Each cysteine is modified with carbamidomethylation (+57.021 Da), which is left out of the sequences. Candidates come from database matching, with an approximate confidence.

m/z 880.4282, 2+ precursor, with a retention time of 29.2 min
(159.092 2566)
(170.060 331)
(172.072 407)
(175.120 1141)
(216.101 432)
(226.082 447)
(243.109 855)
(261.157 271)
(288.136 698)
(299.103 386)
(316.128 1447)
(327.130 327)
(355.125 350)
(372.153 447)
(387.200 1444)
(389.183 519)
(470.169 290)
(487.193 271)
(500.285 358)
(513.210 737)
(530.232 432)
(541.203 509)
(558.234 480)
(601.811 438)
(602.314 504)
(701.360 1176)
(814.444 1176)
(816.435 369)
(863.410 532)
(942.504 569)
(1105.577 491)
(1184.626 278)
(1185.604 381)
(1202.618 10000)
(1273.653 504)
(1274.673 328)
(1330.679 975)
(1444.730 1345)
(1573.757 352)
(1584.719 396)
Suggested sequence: WENGAPYQLSNLPDR 0.99
Mods: none; Elemental formula: C78H114N22O25; Matched intensity: 84%; Neutral mass: 1758.842 Da; Order not fixed by the main ion series: S10-N11, P13-D14
Fragment ions: 1202.618 [y(10)], 159.092 [imm(W)], 316.128 [b(2)], 387.200 [y(3)], 1444.730 [y(13)], 701.360 [y(6)], 814.444 [y(7)], 175.120 [y(1)], 1330.679 [y(12)], 243.109 [NGA internal], 288.136 [a(2)], 942.504 [y(8)], 389.183 [PYQ internal], 541.203 [b(5)-NH3], 602.314 [y(10)²⁺ 13C], 1273.653 [y(11)], 1105.577 [y(9)], 558.234 [b(5)], 372.153 [ENGA internal], 601.811 [y(10)²⁺], 172.072 [NG internal], 1185.604 [y(10)-NH3], 500.285 [y(4)], 1573.757 [y(14)], 470.169 [b(4)-NH3], 487.193 [b(4)]

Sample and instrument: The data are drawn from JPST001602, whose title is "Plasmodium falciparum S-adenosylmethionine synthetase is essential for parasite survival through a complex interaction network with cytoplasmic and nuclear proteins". Biotin labelling (50 µM); streptavidin bead enrichment; SP3 tryptic digestion; nanoLC on HSS-T3 C18 with a 40-min gradient; Orbitrap Exploris 480 positive-mode DDA Top10; label-free quantification in MaxQuant; three technical replicates. Conditions of this sample: organism: Plasmodium falciparum; strain: NF54; extract: streptavidin pull-down of biotinylated proteins; method: nanoLC-MS/MS Orbitrap Exploris 480 DDA positive mode. The protein sample was treated with trypsin for digestion. Fragmentation = HCD.